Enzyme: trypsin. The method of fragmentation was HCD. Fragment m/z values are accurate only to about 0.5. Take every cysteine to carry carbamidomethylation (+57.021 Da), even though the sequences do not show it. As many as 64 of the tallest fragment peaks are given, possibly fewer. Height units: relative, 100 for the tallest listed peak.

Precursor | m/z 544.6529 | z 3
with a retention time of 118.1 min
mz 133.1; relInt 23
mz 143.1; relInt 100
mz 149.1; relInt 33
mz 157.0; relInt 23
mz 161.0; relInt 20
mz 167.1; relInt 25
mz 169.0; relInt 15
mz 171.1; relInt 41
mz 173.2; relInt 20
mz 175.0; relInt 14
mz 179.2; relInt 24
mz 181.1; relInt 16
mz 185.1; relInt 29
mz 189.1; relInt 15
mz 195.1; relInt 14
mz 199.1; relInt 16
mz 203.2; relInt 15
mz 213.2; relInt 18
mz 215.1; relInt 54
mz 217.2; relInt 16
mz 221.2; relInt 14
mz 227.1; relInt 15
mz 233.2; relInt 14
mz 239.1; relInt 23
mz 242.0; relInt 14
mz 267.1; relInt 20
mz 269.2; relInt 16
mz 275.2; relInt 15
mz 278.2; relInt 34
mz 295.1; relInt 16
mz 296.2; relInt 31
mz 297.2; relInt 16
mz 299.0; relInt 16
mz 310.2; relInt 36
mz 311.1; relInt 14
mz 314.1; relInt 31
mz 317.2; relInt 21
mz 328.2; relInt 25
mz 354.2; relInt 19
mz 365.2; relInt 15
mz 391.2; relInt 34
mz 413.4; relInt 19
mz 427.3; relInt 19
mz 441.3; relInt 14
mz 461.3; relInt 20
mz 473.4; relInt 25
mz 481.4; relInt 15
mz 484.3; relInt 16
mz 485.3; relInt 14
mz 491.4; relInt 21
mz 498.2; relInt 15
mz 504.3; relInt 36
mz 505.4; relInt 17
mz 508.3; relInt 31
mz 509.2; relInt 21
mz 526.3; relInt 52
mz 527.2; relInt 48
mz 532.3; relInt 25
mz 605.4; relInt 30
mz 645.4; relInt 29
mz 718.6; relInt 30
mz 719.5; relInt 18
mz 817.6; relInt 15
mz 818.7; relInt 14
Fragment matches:
m/z 278.2: y2 +MK
m/z 391.2: y3 +L
m/z 504.3: y4 +L
m/z 605.4: y5 +T
m/z 718.6: y6 +L
m/z 817.6: y7 +V
m/z 171.1: b2 +GL
m/z 484.3: b5 +PSE
m/z 143.1: a2
m/z 719.5: y6 isotope
Possible identities: {"GLPSEFALVLTLLMK": "99%"}
Modified residues: none
Calculated mass: 1630.9368 Da
Share of listed intensity explained: 23%
Backbone bonds with an ion: 8 of 14